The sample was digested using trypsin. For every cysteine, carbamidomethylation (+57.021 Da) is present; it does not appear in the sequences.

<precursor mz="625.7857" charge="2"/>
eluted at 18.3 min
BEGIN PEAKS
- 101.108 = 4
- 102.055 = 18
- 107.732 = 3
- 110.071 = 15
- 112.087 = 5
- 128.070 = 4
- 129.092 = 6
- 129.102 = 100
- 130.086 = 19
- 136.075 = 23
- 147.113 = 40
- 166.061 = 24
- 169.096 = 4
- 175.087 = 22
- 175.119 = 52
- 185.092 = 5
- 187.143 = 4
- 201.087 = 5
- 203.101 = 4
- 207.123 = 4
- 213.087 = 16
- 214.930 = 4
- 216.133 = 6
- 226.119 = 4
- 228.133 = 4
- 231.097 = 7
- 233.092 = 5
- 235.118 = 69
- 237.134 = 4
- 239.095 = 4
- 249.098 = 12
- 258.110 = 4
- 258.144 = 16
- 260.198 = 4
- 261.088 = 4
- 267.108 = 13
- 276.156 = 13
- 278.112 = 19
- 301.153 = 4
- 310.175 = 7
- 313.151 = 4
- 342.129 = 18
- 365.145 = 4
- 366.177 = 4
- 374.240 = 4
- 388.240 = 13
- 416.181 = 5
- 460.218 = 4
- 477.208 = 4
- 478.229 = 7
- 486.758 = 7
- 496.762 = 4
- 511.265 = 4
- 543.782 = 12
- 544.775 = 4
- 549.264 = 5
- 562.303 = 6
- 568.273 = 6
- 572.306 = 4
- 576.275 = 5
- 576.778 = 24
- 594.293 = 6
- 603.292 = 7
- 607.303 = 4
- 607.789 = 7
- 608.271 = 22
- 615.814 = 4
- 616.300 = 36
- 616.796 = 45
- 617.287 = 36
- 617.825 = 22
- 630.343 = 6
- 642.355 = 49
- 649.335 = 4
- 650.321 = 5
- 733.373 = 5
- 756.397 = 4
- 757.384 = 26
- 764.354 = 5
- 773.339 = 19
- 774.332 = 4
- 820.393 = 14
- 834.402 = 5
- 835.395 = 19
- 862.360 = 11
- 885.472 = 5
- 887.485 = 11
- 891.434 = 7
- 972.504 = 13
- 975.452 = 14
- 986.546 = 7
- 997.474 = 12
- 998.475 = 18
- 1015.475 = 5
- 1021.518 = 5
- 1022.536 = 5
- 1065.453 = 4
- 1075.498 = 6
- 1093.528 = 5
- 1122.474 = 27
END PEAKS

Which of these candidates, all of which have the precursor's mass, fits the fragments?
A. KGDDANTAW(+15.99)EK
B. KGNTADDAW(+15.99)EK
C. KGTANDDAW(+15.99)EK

The answer is KGDDANTAW(+15.99)EK, option A. A count of matched b and y ions gives 12 for A, 7 for B and 7 for C.

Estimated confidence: 90%
Interpreted peaks: y1-H2O = 129.10, y1 = 147.11, y10 = 1122.47, y7 = 835.40, b8 = 773.34, y1-NH3 = 130.09, imm(E) = 102.06, y2-H2O = 258.14, y2 = 276.16, y3 = 478.23, b4 = 416.18, y4 = 549.26, y6 = 764.35, y5 = 650.32, a1 = 101.11, y3-H2O = 460.22, y9 = 1065.45, b3 = 301.15, b2-NH3 = 169.10